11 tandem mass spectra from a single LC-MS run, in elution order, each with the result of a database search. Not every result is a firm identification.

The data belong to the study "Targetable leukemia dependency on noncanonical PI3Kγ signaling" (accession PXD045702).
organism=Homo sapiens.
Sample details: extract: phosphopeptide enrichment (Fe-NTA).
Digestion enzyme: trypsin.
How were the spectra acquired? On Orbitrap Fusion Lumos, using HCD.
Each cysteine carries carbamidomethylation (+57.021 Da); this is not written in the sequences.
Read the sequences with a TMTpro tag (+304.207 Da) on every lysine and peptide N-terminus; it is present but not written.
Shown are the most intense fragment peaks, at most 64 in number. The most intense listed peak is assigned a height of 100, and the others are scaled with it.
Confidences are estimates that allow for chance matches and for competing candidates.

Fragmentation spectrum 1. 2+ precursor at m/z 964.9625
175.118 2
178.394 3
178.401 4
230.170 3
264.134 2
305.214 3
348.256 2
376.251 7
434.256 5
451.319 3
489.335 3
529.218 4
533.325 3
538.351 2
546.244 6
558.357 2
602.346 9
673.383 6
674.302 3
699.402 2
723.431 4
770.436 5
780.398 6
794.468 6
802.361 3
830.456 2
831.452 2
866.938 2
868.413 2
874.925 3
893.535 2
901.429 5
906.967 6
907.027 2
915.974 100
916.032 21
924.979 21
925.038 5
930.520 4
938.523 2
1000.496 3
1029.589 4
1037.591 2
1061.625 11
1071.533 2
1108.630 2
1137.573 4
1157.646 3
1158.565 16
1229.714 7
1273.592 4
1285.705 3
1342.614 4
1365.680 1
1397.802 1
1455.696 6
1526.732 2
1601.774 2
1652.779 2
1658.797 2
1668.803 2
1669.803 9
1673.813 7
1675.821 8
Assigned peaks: y1 (175.118), cleaved tag (305.214), a1 (348.256), b1 (376.251), b2 (489.335), y4-NH3 (529.218), y4 (546.244), b3-H3PO4 (558.357), b4-H3PO4 (673.383), y5 (674.302), y6 (802.361), b6-H3PO4 (831.452), y7 (901.429), p-H3PO4²⁺ (915.974), b7-H3PO4 (930.520), y8 (1000.496), b8-H3PO4 (1029.589), y9 (1071.533), b9-H3PO4 (1157.646), y10 (1158.565), y11 (1273.592), b10-H3PO4 (1285.705), y12-H3PO4 (1342.614), b10-H2O (1365.680), y13-H3PO4 (1455.696)
Hits:
* ALS[+79.9663]DSAVVQQPNCR [0.99]

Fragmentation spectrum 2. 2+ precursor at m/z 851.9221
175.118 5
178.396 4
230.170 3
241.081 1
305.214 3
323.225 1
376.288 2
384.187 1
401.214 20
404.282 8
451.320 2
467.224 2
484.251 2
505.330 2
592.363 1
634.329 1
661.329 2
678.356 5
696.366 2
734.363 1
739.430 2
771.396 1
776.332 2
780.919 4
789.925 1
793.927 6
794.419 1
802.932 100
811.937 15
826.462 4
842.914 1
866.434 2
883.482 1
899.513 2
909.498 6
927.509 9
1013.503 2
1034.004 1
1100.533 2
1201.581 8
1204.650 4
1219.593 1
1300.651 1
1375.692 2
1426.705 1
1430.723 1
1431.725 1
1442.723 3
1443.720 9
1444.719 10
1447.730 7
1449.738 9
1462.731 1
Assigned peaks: y1 (175.118), cleaved tag (305.214), a1 (376.288), y3-NH3 (384.187), y3 (401.214), b1 (404.282), y4-H3PO4 (484.251), b2 (505.330), b3 (592.363), y6-H3PO4 (678.356), b4 (739.430), y6 (776.332), p-H3PO4²⁺ (802.932), b5 (826.462), p-H2O²⁺ (842.914), y8-H3PO4 (866.434), a6 (899.513), b6-H2O (909.498), b6 (927.509), y9-H3PO4 (1013.503), y10-H3PO4 (1100.533), y11-H3PO4 (1201.581), b9-H3PO4 (1204.650)
Hits:
* VTSFSTPPT[+79.9663]PER [0.99]

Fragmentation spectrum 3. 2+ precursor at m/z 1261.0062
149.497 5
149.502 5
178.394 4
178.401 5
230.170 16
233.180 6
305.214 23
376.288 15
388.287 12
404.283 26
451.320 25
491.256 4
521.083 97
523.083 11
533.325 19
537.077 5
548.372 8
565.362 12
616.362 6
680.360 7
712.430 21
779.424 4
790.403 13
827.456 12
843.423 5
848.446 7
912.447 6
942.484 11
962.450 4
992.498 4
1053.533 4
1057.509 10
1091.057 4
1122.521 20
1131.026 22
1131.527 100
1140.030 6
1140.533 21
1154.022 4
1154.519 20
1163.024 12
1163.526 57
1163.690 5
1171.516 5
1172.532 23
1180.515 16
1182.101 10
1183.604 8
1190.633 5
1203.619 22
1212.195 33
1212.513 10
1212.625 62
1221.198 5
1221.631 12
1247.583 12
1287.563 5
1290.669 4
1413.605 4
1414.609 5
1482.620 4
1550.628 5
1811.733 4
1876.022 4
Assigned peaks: cleaved tag (305.214), a1 (376.288), b1 (404.283), y1 (451.320), b2 (533.325), y2 (565.362), b3-CH4SO (616.362), b3 (680.360), y3 (712.430), b4-CH4SO (779.424), y4 (827.456), b4 (843.423), b5-H3PO4 (912.447), y5 (942.484), y6 (1057.509), y7-H2O (1154.519), y7 (1172.532), y8 (1287.563), y10-H3PO4 (1413.605), y10-H3PO4 M+1 (1414.609)
Hits:
* VEM[+15.9949]YS[+79.9663]GS[+79.9663]DDDDDFNK [0.99]

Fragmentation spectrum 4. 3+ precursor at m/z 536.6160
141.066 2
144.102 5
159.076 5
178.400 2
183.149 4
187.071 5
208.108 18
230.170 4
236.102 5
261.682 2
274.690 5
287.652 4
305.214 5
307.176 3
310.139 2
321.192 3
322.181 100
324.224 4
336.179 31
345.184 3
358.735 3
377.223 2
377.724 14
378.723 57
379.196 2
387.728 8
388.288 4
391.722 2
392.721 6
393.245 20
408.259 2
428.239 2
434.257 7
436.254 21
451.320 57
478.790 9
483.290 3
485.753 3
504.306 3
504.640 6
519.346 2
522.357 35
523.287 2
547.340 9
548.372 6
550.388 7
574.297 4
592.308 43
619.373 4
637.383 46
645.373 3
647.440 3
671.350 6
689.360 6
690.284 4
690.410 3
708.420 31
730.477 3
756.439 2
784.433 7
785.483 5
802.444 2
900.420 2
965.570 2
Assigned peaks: y2²⁺ (261.682), cleaved tag (305.214), a1 (408.259), b1 (436.254), y1 (451.320), y2 (522.357), b2 (523.287), b3-H3PO4 (592.308), y3-H2O (619.373), y3 (637.383), b4-H3PO4 (689.360), b3 (690.284), y4-H2O (690.410), y4 (708.420), b5-H3PO4 (802.444), b5 (900.420)
Hits:
* MSS[+79.9663]PLADAK [0.98]

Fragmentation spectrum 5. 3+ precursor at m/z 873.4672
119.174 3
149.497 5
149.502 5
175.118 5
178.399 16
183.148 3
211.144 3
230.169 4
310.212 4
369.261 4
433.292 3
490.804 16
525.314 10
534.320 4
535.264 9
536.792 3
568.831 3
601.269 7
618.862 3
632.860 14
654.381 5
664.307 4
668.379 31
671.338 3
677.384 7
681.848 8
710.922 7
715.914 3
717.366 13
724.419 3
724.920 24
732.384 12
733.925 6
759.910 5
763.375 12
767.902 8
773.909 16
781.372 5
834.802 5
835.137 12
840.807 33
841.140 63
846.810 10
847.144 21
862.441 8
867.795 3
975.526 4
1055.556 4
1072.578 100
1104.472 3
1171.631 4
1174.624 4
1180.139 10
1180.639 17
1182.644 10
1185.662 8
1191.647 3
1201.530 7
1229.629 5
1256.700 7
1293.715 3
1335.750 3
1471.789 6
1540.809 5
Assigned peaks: y1 (175.118), internal IP-CO (183.148), internal IP (211.144), internal PLV (310.212), b1²⁺ (369.261), b2²⁺ (433.292), b3²⁺ (490.804), b4-H3PO4²⁺ (525.314), y4 (535.264), y9²⁺ (536.792), b5-H3PO4²⁺ (568.831), b6-H3PO4²⁺ (632.860), y5 (664.307), b7-H3PO4²⁺ (668.379), b6²⁺ (681.848), b7²⁺ (717.366), b8-H3PO4²⁺ (724.920), y6 (763.375), b8²⁺ (773.909), p-H3PO4³⁺ (840.807), p-H3PO4³⁺ M+1 (841.140), y7 (862.441), p-NH3³⁺ (867.795), y8 (975.526), y9-NH3 (1055.556), y9 (1072.578), y10 (1185.662), y11 (1256.700), b7-H3PO4 (1335.750), y13 (1471.789), y14-H3PO4 (1540.809)
Hits:
* KQDS[+79.9663]SQAIPLVVESCIR [0.90]
* KQDSS[+79.9663]QAIPLVVESCIR [0.05]

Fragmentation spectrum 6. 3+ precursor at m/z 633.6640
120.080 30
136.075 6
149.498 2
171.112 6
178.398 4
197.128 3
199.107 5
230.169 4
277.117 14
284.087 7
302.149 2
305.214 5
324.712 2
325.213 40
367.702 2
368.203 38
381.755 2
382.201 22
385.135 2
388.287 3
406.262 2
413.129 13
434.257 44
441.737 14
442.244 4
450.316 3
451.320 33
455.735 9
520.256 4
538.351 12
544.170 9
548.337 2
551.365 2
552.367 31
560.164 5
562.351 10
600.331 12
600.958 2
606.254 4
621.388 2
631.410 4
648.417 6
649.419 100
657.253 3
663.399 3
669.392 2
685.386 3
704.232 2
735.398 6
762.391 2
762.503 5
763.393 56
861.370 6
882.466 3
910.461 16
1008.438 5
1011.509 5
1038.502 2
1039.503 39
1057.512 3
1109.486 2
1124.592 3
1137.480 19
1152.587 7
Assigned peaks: immonium F (120.080), immonium Y (136.075), internal PT-CO (171.112), internal PT (199.107), internal FE (277.117), cleaved tag (305.214), y3²⁺ (325.213), y4²⁺ (381.755), a1 (406.262), b1 (434.257), y1 (451.320), y2 (552.367), b3-H3PO4 (600.331), y3-H2O (631.410), y3 (649.419), internal PS[+79.9663]YFE (704.232), y4 (762.503), b4-H3PO4 (763.393), b4 (861.370), b5-H3PO4 (910.461), b5 (1008.438), b6-H3PO4 (1039.503), a6 (1109.486), b6 (1137.480), b7-H3PO4 (1152.587)
Hits:
* EPS[+79.9663]YFEIPTK [0.99]

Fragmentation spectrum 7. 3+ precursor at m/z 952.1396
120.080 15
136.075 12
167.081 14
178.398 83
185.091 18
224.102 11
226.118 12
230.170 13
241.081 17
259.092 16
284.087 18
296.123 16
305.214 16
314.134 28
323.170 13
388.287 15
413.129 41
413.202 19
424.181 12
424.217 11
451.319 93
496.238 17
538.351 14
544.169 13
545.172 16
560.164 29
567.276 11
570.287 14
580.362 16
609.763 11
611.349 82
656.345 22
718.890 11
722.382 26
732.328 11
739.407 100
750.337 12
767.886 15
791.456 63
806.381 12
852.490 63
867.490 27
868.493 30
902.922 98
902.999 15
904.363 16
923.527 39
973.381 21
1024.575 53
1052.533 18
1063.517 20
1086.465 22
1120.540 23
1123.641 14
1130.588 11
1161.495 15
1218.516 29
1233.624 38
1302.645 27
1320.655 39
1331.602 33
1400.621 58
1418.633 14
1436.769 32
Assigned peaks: internal SP-H2O (167.081), internal SP (185.091), internal PSE-H2O (296.123), cleaved tag (305.214), internal PSE (314.134), internal PSEV (413.202), y1 (451.319), y2 (611.349), y10²⁺ (718.890), y3-NH3 (722.382), y3 (739.407), b5-H3PO4 (806.381), y4 (852.490), b5 (904.363), y5 (923.527), b6-H2O (973.381), y6 (1024.575), b8-H3PO4 (1063.517), b7-H2O (1086.465), b9-H3PO4 (1120.540), y7 (1123.641), b8 (1161.495), b9 (1218.516), b10-H3PO4 (1233.624), b11-H3PO4 (1320.655), b10 (1331.602), b11-H2O (1400.621), b11 (1418.633), y10 (1436.769)
Hits:
* SES[+79.9663]TDSLGGLSPSEVTAIQCK [0.60]
* S[+79.9663]ESTDSLGGLSPSEVTAIQCK [0.25]
* SEST[+79.9663]DSLGGLSPSEVTAIQCK [0.15]

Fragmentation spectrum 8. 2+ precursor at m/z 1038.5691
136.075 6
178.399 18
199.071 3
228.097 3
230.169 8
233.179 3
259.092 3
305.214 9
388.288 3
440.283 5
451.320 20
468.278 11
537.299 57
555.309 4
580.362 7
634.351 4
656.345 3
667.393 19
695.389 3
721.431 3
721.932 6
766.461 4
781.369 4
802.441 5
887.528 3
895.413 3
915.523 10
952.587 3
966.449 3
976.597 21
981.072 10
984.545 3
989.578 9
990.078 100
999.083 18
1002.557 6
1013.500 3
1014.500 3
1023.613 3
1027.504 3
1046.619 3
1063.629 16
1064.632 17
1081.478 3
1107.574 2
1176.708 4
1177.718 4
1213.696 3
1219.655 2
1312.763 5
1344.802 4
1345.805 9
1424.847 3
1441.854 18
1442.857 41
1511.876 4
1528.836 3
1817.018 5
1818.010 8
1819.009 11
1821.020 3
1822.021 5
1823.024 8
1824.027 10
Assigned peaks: immonium Y (136.075), cleaved tag (305.214), a1 (440.283), y1 (451.320), b1 (468.278), b2-H3PO4 (537.299), y2 (580.362), b3-H3PO4 (634.351), y3 (667.393), y11²⁺ (721.431), y4 (766.461), b5-H3PO4 (802.441), b6-H3PO4 (915.523), y6 (976.597), p-H3PO4²⁺ (989.578), b7-H3PO4 (1002.557), b6 (1013.500), b6 M+1 (1014.500), y7 (1063.629), y7 M+1 (1064.632), y8 (1176.708), y8 M+1 (1177.718), y10 (1344.802), y11 (1441.854)
Hits:
* YS[+79.9663]PPAISPLVSEK [0.99]

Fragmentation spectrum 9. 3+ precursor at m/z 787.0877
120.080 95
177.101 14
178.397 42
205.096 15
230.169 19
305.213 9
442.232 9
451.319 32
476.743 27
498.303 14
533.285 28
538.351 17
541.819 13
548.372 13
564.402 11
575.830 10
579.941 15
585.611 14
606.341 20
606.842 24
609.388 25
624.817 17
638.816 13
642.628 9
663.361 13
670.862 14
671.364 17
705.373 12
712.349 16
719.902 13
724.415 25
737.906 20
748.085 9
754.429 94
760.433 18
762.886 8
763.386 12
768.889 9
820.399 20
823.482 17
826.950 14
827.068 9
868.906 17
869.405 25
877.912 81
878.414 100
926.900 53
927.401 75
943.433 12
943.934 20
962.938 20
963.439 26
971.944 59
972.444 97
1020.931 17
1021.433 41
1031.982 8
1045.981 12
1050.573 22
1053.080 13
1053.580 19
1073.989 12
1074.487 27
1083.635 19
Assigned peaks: immonium F (120.080), cleaved tag (305.213), b5²⁺ (442.232), y1 (451.319), b6-H3PO4²⁺ (476.743), b7-H3PO4²⁺ (533.285), y2 (538.351), y3 (609.388), b8²⁺ (638.816), b9-H3PO4²⁺ (663.361), b9²⁺ (712.349), b10-H3PO4²⁺ (719.902), y4 (724.415), p-H3PO4³⁺ (754.429), b10²⁺ (768.889), y5 (823.482), b12-H3PO4²⁺ (826.950), y7 (1083.635)
Hits:
* YSGRDS[+79.9663]LIFLVDASK [0.95]

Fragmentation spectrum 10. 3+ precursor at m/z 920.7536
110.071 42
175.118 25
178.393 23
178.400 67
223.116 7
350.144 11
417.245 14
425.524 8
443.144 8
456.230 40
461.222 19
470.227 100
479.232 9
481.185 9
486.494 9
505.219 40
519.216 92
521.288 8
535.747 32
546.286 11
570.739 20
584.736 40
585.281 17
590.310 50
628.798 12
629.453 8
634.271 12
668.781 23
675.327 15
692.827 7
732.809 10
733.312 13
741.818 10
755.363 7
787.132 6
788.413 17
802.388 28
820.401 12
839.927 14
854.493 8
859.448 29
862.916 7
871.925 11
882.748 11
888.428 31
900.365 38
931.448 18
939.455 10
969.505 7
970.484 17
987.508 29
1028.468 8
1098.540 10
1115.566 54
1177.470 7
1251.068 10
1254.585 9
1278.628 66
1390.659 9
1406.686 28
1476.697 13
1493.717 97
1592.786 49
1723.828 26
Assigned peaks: immonium H (110.071), y1 (175.118), internal PDH (350.144), y3 (417.245), b6-H3PO4²⁺ (470.227), internal PDHM (481.185), b6²⁺ (519.216), b2 (521.288), b7-H3PO4²⁺ (535.747), y4 (546.286), b7²⁺ (584.736), b8-H3PO4²⁺ (585.281), b3-H3PO4 (590.310), b9-H3PO4²⁺ (628.798), b8²⁺ (634.271), b9-H2O²⁺ (668.781), y5 (675.327), b10-H3PO4²⁺ (692.827), b10-H2O²⁺ (732.809), b10-H2O²⁺ M+1 (733.312), b10²⁺ (741.818), y6 (788.413), b5-H3PO4 (802.388), y7 (859.448), b5 (900.365), b6-H3PO4 (939.455), y8-H2O (969.505), y8-NH3 (970.484), y8 (987.508), y17-NH3²⁺ (1028.468), y9-NH3 (1098.540), y9 (1115.566), y10 (1278.628), y11 (1406.686), y12-NH3 (1476.697), y12 (1493.717), y13 (1592.786), y14 (1723.828)
Hits:
* SES[+79.9663]PDHMVSQYQQALEEIER [0.95]

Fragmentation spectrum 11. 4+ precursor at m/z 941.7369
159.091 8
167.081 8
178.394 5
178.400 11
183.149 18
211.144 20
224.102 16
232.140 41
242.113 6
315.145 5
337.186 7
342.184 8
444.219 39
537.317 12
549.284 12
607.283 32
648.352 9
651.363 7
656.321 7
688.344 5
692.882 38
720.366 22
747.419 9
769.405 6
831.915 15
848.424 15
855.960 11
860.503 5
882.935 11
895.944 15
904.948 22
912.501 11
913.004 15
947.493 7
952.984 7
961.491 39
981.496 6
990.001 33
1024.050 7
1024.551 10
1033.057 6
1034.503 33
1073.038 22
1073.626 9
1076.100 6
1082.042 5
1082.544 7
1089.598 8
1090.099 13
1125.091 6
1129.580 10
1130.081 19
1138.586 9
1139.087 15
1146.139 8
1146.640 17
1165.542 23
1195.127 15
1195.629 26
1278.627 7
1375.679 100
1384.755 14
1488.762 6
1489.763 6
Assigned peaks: immonium W (159.091), internal LP-CO (183.149), internal LP (211.144), internal GPS-H2O (224.102), y2 (232.140), internal GPS (242.113), internal WQ (315.145), internal PIM (342.184), y4 (444.219), b7²⁺ (537.317), b2 (549.284), y5 (607.283), b3 (648.352), b9²⁺ (651.363), internal PIMWQ (656.321), y11²⁺ (688.344), b10-H3PO4²⁺ (692.882), y6 (720.366), b4 (747.419), internal PIMWQL (769.405), b12-H2O²⁺ (831.915), y7 (848.424), b13-H3PO4²⁺ (855.960), b5 (860.503), b13-H2O²⁺ (895.944), b13²⁺ (904.948), b14-H3PO4²⁺ (912.501), b14-H3PO4²⁺ M+1 (913.004), b14-NH3²⁺ (952.984), b14²⁺ (961.491), b15-NH3²⁺ (981.496), b15²⁺ (990.001), b17-H3PO4²⁺ (1033.057), y8 (1034.503), b17-H2O²⁺ (1073.038), b7 (1073.626), b17²⁺ (1082.042), b17²⁺ M+1 (1082.544), b18-H3PO4²⁺ (1089.598), b18-H3PO4²⁺ M+1 (1090.099), b18-H2O²⁺ (1129.580), b18-NH3²⁺ (1130.081), b18²⁺ (1138.586), b18²⁺ M+1 (1139.087), b19-H3PO4²⁺ (1146.139), b19-H3PO4²⁺ M+1 (1146.640), y9 (1165.542), b19²⁺ (1195.127), b19²⁺ M+1 (1195.629), y10 (1278.627), y11 (1375.679), b10-H3PO4 (1384.755), y12 (1488.762), y12 M+1 (1489.763)
Hits:
* EDVVLGRPMT[+79.9663]PTQIGPSLLPIMWQLYPDGR [0.98]